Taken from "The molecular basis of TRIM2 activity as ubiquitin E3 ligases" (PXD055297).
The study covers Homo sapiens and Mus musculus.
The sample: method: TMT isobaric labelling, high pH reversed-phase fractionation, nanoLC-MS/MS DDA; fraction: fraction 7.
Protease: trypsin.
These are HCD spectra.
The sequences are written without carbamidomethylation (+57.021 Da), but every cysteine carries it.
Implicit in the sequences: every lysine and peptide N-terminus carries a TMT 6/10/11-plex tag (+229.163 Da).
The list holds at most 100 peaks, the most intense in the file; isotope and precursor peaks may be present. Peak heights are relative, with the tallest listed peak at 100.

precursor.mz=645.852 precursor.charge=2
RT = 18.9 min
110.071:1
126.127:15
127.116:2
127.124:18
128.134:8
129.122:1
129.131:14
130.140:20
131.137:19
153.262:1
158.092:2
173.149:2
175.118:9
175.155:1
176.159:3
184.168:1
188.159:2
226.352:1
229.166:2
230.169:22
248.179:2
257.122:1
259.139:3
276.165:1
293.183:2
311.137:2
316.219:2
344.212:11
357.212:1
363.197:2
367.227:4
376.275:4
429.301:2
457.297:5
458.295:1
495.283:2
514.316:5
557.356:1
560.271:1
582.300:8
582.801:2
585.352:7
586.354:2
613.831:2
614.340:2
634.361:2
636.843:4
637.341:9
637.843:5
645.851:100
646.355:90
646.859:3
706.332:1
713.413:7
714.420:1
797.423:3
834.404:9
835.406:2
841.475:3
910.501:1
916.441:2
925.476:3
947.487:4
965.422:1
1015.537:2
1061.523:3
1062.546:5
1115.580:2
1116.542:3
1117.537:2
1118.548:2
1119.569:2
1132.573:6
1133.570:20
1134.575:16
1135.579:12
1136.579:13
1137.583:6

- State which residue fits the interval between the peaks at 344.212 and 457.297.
  The gap amounts to 113.085; the matching residue is leucine or isoleucine (L/I) at residue mass 113.084.

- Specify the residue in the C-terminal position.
  R (arginine).

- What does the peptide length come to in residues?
  10 residues long.

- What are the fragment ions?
  175.118: y1 +R
276.165: y2 +T
363.197: y3 +S
834.404: y8
947.487: y9 +L
344.212: b1 +N
457.297: b2 +L
514.316: b3 +G
585.352: b4 +A
713.413: b5 +Q
841.475: b6 +Q
1015.537: b8 +SS
158.092: y1-NH3
259.139: y2-NH3
560.271: y5-H2O
910.501: b7-H2O
316.219: a1
429.301: a2
557.356: a4
636.843: p-H2O^2+
637.341: p-NH3^2+
645.851: p^2+
257.122: int. QQ
230.169: whole tag
126.127: reporter ion
127.124: reporter ion
128.134: reporter ion
129.131: reporter ion
130.140: reporter ion
131.137: reporter ion
586.354: b4 isotope
637.843: p-NH3^2+ isotope
646.355: p^2+ isotope
646.859: p^2+ 2nd isotope
714.420: b5 isotope
835.406: y8 isotope

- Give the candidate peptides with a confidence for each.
  * NLGAQQSSTR (firm)

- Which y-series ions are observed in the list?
  y1, y2, y3, y8 and y9.

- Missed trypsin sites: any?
  The peptide contains none.

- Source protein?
  Dual E2 ubiquitin-conjugating enzyme/E3 ubiquitin-protein ligase BIRC6 (Birc6, O88738, Mus musculus), residues 3753 to 3762.